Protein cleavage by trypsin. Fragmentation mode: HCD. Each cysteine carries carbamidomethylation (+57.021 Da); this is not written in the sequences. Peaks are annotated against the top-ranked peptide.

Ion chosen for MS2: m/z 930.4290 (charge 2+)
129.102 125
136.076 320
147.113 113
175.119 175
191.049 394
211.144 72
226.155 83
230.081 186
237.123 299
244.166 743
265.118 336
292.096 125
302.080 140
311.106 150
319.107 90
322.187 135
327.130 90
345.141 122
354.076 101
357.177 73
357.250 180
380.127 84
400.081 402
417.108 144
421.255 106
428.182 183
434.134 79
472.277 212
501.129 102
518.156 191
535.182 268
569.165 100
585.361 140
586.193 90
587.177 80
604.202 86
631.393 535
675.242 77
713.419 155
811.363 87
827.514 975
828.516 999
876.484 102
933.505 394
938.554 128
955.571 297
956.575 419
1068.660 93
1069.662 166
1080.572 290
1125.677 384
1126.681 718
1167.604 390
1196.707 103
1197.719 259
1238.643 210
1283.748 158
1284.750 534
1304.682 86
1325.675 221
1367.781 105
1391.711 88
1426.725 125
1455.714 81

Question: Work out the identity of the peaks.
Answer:
129.102  y1-H2O
136.076  Imm-Y
147.113  y1
191.049  b1
226.155  y2-H2O
244.166  y2
302.080  b2-NH3
319.107  b2
327.130  internal-QDT-H2O
345.141  internal-QDT
357.177  internal-QLD
357.250  y3
417.108  b3-NH3
434.134  b3
472.277  y4
518.156  b4-NH3
535.182  b4
585.361  y5
604.202  b5-H2O
675.242  b6-H2O
713.419  y6
876.484  y7
933.505  y8
1080.572  y9
1167.604  y10
1238.643  y11
1325.675  y12
1426.725  y13

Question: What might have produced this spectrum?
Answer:
1. [Carbamyl]-M[Oxidation]QDTSASFGYQLDLPK (90%)

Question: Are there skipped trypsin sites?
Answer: No.

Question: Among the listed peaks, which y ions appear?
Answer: y1, y2, y3, y4, y5, y6, y7, y8, y9, y10, y11, y12 and y13.